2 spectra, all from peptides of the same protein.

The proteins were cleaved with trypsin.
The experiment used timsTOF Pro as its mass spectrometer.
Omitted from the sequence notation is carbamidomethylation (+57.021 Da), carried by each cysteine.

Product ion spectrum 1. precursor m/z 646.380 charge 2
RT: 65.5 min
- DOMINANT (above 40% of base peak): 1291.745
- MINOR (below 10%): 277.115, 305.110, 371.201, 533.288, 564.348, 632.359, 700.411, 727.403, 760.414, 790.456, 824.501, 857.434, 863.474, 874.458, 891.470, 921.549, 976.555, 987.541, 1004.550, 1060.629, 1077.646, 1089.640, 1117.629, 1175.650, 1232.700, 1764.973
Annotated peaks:
371.201  b3
564.348  y4
824.501  y6
863.474  a7
891.470  b7
921.549  y7
976.555  a8
1004.550  b8
1060.629  y8-NH3
1077.646  y8
1089.640  a9
1117.629  b9
1175.650  y9-NH3
1291.745  prec
Rank 1: VDRPFLYLIR [almost certain]

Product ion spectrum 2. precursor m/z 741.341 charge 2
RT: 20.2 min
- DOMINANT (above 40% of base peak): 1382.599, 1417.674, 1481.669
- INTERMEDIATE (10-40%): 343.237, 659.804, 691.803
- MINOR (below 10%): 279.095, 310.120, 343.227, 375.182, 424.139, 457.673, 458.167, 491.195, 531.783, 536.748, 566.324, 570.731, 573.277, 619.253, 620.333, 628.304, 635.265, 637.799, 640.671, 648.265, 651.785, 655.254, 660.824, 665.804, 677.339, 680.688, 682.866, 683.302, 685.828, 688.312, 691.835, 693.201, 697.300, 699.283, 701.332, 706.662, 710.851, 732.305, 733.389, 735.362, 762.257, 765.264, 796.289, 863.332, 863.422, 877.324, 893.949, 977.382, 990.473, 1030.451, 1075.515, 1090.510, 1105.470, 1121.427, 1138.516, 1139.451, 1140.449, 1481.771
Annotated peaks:
343.227  y3
491.195  b4
619.253  b5
620.333  y5
659.804  y11-CH4SO(2+)
691.803  y11(2+)
735.362  y6
863.422  y7
1121.427  b9-H2O
1138.516  y9
1139.451  b9
1140.449  b9+i
1382.599  y11
1481.669  prec
Rank 1: VPM[Oxidation]M[Oxidation]QQDNYPVK [almost certain]

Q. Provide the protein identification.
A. Serpin domain-containing protein (serpinf1, A0A8D0DE02, Sander lucioperca).

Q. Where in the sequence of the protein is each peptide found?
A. VPMMQQDNYPVK (221-232), VDRPFLYLIR (365-374).

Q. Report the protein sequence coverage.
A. The peptides include 22 of the 395 residues of the protein (6%).